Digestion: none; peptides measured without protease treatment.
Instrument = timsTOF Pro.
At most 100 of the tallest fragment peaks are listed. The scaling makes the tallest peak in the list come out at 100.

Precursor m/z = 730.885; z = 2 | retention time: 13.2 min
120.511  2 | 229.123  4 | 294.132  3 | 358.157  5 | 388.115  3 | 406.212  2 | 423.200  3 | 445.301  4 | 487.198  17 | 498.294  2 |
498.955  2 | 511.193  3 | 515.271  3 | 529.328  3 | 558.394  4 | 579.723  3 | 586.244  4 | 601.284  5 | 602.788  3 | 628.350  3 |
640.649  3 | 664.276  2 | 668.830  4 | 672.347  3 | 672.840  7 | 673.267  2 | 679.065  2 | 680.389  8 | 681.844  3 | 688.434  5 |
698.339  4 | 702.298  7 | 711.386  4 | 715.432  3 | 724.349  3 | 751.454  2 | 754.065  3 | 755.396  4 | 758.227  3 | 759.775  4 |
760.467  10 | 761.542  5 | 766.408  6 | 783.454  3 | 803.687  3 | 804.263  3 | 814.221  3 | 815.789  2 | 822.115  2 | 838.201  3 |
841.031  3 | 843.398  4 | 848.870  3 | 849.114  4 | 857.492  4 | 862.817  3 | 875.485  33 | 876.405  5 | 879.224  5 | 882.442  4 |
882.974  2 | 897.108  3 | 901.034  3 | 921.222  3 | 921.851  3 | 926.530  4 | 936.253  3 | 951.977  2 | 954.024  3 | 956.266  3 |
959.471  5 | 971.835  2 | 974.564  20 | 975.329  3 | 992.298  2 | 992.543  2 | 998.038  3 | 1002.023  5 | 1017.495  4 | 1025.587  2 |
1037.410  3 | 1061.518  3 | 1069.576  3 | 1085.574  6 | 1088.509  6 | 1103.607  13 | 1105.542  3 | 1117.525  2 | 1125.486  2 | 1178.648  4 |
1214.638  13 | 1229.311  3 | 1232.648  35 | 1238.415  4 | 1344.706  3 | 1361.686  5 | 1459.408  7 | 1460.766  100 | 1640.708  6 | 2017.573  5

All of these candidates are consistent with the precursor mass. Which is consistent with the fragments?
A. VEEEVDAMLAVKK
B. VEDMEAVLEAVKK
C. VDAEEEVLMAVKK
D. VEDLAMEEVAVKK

A = VEEEVDAMLAVKK. Matched b and y fragment ions: 9 for A, 2 for B, 2 for C and 2 for D.

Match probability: 0.99
Assignments: 358.157: b3, 487.198: b4, 558.394: y5, 672.347: y12-18(2+), 672.840: y12-17(2+), 760.467: y7, 857.492: y8-18, 875.485: y8, 974.564: y9, 1103.607: y10, 1214.638: y11-18, 1232.648: y11, 1361.686: y12